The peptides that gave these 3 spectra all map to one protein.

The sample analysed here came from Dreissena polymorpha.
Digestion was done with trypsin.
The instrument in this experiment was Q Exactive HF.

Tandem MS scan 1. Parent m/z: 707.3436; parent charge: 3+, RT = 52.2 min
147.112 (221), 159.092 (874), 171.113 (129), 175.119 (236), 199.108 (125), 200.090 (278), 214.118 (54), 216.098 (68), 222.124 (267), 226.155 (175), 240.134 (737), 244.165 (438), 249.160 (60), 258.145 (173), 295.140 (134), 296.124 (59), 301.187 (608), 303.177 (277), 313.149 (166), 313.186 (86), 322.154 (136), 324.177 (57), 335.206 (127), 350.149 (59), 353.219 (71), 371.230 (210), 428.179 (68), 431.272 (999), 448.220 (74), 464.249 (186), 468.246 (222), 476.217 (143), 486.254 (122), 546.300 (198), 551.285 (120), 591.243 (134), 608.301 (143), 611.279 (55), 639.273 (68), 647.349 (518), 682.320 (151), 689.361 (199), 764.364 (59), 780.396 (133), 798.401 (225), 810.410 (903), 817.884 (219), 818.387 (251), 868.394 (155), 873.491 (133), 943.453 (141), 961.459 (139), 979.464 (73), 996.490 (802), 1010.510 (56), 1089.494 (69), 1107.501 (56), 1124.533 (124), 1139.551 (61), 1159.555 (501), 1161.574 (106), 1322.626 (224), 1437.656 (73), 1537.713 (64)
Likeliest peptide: EKIDPTNYYWYTDQRK, probability 99%
Fragment ions:
m/z 147.112: y1
m/z 159.092: W immonium
m/z 171.113: int(PT-CO)
m/z 199.108: int(PT)
m/z 216.098: int(TN)
m/z 240.134: b2-H2O
m/z 258.145: b2
m/z 295.140: int(PTN-H2O)
m/z 313.149: int(PTN)
m/z 322.154: int(YW-CO)
m/z 324.177: y5 2+
m/z 350.149: int(YW)
m/z 353.219: b3-H2O
m/z 371.230: b3
m/z 428.179: int(DPTN)
m/z 431.272: y3
m/z 468.246: b4-H2O
m/z 476.217: int(PTNY)
m/z 486.254: b4
m/z 546.300: y4
m/z 639.273: int(PTNYY)
m/z 647.349: y5
m/z 780.396: b7-H2O
m/z 798.401: b7
m/z 810.410: y6
m/z 817.884: y12 2+
m/z 818.387: y12 2+ M+1
m/z 943.453: b8-H2O
m/z 961.459: b8
m/z 979.464: y7-NH3
m/z 996.490: y7
m/z 1107.501: b9-NH3
m/z 1124.533: b9
m/z 1159.555: y8
m/z 1322.626: y9
m/z 1537.713: y11

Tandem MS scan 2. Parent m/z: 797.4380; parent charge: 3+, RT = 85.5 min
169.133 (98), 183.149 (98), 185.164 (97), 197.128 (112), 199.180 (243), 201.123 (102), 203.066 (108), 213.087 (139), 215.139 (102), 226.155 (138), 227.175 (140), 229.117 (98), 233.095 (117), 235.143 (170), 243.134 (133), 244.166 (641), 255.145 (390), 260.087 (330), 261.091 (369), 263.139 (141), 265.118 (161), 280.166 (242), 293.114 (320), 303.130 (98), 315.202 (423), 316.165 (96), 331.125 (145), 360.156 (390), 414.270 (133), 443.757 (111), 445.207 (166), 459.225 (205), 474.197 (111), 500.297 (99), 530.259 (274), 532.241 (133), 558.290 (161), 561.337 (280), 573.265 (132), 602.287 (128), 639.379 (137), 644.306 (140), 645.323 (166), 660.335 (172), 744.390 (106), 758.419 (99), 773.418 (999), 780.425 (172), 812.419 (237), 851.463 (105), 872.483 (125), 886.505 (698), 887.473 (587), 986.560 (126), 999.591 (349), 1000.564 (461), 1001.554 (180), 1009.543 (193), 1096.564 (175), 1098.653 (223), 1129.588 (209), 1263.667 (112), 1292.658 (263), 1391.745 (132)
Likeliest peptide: ILKSPFAEIVYELNPDFVAPK, probability 99%
Fragment ions:
m/z 169.133: b3-H2O 2+
m/z 199.180: a2
m/z 213.087: int(PD)
m/z 215.139: int(EI-CO)
m/z 226.155: y2-H2O
m/z 227.175: b2
m/z 235.143: int(VY-CO)
m/z 243.134: int(EI)
m/z 244.166: y2
m/z 263.139: int(VY)
m/z 265.118: int(YE-CO)
m/z 293.114: int(YE)
m/z 315.202: y3
m/z 316.165: int(PFA)
m/z 360.156: int(PDF)
m/z 414.270: y4
m/z 443.757: b8 2+
m/z 445.207: int(PFAE)
m/z 459.225: int(PDFV)
m/z 474.197: int(NPDF)
m/z 500.297: b9 2+
m/z 530.259: int(PDFVA)
m/z 558.290: int(PFAEI)
m/z 561.337: y5
m/z 744.390: y13-NH3 2+
m/z 773.418: y7
m/z 886.505: b8
m/z 887.473: y8
m/z 999.591: b9
m/z 1000.564: y9
m/z 1098.653: b10
m/z 1129.588: y10
m/z 1292.658: y11
m/z 1391.745: y12

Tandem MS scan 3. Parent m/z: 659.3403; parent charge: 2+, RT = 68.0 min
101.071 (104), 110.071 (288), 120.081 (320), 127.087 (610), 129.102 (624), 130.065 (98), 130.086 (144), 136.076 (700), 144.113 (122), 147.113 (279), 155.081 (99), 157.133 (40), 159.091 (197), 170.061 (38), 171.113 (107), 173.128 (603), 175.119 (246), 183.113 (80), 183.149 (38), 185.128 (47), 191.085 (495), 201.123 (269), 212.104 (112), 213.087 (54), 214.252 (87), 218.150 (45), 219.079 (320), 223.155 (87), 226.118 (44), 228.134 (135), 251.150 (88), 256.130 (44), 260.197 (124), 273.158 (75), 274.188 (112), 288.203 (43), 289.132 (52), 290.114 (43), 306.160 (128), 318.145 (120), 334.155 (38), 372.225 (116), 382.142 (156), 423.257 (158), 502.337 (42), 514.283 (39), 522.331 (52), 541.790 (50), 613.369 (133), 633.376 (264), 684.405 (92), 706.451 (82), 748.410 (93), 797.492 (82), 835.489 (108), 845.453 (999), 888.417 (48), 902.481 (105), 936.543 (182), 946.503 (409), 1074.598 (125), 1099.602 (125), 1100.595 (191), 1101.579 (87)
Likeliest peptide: M[+15.9949]AYTEALVYLK, probability 99%
Fragment ions:
m/z 129.102: y1-H2O
m/z 130.086: y1-NH3
m/z 136.076: Y immonium
m/z 147.113: y1
m/z 155.081: b2-CH4SO
m/z 191.085: a2
m/z 219.079: b2
m/z 260.197: y2
m/z 318.145: b3-CH4SO
m/z 382.142: b3
m/z 423.257: y3
m/z 522.331: y4
m/z 541.790: y9-NH3 2+
m/z 706.451: y6
m/z 835.489: y7
m/z 936.543: y8
m/z 1099.602: y9

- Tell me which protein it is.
  Asparagine--tRNA ligase, cytoplasmic (DPMN_115453, A0A9D4QSH3).

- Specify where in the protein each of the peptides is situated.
  ILKSPFAEIVYELNPDFVAPK (374-394), MAYTEALVYLK (400-410), EKIDPTNYYWYTDQRK (501-516).

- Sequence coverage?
  48 out of 557 residues (9%).